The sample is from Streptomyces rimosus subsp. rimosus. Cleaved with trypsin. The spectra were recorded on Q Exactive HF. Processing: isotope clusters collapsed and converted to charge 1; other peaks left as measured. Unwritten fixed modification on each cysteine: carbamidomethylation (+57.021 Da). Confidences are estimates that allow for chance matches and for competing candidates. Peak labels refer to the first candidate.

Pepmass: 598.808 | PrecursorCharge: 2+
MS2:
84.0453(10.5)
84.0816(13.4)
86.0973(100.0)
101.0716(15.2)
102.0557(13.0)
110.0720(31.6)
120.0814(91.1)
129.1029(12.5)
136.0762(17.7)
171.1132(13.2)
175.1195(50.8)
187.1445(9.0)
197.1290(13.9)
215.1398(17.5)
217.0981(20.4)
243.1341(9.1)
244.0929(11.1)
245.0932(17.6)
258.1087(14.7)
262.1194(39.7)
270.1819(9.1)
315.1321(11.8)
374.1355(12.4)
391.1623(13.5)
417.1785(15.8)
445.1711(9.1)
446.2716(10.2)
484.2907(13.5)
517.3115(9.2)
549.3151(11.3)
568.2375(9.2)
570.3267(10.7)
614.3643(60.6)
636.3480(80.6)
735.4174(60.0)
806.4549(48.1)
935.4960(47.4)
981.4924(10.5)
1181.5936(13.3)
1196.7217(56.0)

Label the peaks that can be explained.
175.1195 -> y1; 549.3151 -> y4; 636.3480 -> y5; 735.4174 -> y6; 806.4549 -> y7; 935.4960 -> y8; 262.1194 -> b2; 391.1623 -> b3; 245.0932 -> b2-NH3; 374.1355 -> b3-NH3; 445.1711 -> b4-NH3; 171.1132 -> AV internal; 244.0929 -> NE internal; 315.1321 -> NEA internal; 84.0453 -> imm E-H2O; 101.0716 -> imm Q; 102.0557 -> imm E; 120.0814 -> imm F

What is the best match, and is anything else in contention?
1. FNEAVSFQVR | 99%

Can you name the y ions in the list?
y1, y4, y5, y6, y7 and y8.